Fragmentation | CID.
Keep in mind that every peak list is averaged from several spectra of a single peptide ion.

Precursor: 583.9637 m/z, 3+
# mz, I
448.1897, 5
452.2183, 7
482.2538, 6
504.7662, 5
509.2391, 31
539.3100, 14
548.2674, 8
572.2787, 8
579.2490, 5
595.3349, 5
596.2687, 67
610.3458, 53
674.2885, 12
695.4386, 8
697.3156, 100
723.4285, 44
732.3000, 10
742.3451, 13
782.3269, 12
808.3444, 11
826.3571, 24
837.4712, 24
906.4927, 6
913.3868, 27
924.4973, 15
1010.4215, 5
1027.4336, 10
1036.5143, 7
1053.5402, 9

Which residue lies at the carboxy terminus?
R = arginine.

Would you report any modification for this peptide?
Negative.

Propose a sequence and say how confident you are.
KPLAEAINSETSGNYR (confidence 99%)

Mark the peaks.
y3 (452.2183); y4 (509.2391); y5 (596.2687); y6 (697.3156); y7 (826.3571); y8 (913.3868); y9 (1027.4336); b5 (539.3100); b6 (610.3458); b7 (723.4285); b8 (837.4712); b9 (924.4973); b10 (1053.5402); y5-17 (579.2490); y7-18 (808.3444); y8-18(2+) (448.1897); b9-18 (906.4927); b10-17 (1036.5143); a7 (695.4386); internal-PLAEA (482.2538); internal-PLAEAI (595.3349)

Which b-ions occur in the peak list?
b5, b6, b7, b8, b9 and b10.